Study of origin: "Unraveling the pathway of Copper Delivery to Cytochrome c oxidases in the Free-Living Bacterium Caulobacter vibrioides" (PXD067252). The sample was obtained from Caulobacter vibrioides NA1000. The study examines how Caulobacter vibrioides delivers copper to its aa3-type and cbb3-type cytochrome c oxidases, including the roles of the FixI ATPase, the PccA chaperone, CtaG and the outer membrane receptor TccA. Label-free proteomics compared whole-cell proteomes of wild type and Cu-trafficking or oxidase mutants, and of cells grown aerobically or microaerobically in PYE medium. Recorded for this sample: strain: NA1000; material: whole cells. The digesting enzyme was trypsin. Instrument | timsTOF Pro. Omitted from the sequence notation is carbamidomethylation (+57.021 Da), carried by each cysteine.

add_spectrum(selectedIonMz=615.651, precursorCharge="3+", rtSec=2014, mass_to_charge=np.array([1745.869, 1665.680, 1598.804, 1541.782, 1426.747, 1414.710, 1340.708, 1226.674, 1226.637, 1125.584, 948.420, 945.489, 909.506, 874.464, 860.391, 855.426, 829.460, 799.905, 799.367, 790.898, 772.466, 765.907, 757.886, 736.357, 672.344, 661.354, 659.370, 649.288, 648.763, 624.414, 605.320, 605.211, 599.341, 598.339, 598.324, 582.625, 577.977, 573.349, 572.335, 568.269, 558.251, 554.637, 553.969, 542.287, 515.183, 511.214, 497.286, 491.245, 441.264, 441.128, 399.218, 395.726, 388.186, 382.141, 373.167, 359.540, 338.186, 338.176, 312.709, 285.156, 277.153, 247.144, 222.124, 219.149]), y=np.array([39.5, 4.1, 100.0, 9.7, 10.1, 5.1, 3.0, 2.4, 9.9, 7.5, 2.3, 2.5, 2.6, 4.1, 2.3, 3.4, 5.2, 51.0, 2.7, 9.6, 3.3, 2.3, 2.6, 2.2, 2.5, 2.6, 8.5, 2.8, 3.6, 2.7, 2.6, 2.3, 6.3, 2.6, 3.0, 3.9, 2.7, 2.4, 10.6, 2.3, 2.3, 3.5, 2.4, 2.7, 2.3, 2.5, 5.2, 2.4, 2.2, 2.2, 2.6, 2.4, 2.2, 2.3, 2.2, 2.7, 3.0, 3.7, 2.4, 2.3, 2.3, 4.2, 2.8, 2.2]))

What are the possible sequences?
1. VFGDSITTDHISPAGSIK [99%]

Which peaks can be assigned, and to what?
572.335 -> y6, 659.370 -> y7, 772.466 -> y8, 909.506 -> y9, 1125.584 -> y11, 1226.637 -> y12, 1426.747 -> y14, 1541.782 -> y15, 1598.804 -> y16, 799.905 -> y16++, 1745.869 -> y17, 582.625 -> y17+++, 247.144 -> b2, 661.354 -> y13-H2O++, 790.898 -> y16-H2O++, 219.149 -> a2